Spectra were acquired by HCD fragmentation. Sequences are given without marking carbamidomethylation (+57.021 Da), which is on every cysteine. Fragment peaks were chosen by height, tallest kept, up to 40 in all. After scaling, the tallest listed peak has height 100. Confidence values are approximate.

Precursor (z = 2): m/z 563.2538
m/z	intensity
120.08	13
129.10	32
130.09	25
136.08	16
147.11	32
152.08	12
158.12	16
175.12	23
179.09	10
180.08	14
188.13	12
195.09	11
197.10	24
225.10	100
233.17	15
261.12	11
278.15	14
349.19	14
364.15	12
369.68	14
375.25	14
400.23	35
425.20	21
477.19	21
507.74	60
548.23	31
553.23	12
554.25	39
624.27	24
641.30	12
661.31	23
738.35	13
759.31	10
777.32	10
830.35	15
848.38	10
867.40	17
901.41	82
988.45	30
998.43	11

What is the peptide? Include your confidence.
HSPYYEAMK, very high, 99%

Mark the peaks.
129.10 = y(1)-H2O, 130.09 = y(1)-NH3, 136.08 = imm Y, 147.11 = y(1), 197.10 = a(2), 225.10 = b(2), 261.12 = internal-PY, 278.15 = y(2), 349.19 = y(3), 364.15 = internal-YEA, 553.23 = internal-PYYE, 554.25 = precursor-H2O++, 624.27 = y(5)-NH3, 641.30 = y(5), 759.31 = b(6)-H2O, 777.32 = b(6), 830.35 = b(7)-H2O, 901.41 = y(7), 988.45 = y(8)